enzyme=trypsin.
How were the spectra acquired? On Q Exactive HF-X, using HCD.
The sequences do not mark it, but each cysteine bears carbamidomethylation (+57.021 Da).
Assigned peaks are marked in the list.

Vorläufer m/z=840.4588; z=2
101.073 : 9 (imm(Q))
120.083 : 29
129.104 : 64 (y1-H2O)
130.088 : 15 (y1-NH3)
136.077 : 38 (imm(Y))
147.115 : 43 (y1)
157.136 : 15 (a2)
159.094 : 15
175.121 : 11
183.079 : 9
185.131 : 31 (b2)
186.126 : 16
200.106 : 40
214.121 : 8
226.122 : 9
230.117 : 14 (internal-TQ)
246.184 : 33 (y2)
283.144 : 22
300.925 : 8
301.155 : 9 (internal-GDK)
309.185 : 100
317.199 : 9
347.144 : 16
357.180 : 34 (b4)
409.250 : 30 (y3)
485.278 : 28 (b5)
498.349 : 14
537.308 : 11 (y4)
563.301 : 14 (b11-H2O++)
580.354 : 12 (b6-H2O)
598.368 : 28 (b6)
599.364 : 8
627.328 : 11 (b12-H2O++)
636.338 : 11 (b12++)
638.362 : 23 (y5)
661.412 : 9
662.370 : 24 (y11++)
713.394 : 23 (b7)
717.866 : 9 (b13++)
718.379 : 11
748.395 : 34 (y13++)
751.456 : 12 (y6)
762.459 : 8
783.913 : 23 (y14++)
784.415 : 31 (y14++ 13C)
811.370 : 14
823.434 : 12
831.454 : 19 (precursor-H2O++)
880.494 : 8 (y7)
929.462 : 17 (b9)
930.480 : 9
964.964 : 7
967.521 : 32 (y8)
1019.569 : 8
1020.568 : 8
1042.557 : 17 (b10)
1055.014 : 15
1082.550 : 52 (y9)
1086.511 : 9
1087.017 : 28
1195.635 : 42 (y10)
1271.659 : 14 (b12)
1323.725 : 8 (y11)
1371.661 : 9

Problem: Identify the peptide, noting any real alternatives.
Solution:
1) LAGDKLDSEITQYVK, probability 0.99

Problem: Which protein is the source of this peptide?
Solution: Cell shape-determining protein MreB (mreB, A0A2R7ZZ48, Carnobacterium divergens), residues 176 to 190; the same sequence is also encoded elsewhere (other genes: 1).

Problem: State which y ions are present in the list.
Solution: y1, y2, y3, y4, y5, y6, y7, y8, y9, y10, y11, y13 and y14.

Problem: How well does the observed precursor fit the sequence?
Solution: Referenced to the computed m/z of 840.4462, the error is +15.0 ppm.

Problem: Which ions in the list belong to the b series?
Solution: b2, b4, b5, b6, b7, b9, b10, b12 and b13.